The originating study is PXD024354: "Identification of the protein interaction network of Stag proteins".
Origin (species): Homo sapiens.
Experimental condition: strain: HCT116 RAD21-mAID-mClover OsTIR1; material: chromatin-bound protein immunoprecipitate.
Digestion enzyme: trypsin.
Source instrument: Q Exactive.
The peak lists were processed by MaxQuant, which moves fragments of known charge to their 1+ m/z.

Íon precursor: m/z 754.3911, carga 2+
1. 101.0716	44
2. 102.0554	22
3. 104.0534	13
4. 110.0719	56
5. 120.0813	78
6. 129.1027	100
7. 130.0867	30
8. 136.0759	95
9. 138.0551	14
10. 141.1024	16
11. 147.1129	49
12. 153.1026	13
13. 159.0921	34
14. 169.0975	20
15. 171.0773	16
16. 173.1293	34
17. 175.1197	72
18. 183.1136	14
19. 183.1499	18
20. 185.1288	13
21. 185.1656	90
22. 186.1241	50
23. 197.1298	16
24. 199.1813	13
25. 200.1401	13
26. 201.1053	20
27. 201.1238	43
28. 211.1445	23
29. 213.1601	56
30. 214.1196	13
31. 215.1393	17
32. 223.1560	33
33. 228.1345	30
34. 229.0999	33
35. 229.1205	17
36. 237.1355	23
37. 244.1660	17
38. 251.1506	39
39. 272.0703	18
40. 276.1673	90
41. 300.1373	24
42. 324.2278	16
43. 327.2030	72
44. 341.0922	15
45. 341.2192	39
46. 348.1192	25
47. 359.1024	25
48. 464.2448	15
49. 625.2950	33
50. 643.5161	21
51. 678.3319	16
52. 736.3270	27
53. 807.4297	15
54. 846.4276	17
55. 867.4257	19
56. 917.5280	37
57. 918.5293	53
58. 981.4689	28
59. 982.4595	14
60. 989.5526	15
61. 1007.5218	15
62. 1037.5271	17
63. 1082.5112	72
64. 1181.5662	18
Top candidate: VLNVTNLEFSDTR - very high
Chemical formula: C65H106N18O23
Precursor mass error: -0.1 ppm
Bonds covered: 8 of 12
Protein: Lysine-specific demethylase PHF2 (PHF2, O75151)
Position in protein: 189-201
Species: Homo sapiens
Observed mass: 1506.768 Da
Assignments:
  102.0554 imm(E)
  120.0813 imm(F)
  175.1197 y1+
  185.1656 a2+
  213.1601 b2+
  276.1673 y2+
  327.2030 b3+
  625.2950 y5+
  736.3270 y6-H2O+
  867.4257 y7+
  981.4689 y8+
  1082.5112 y9+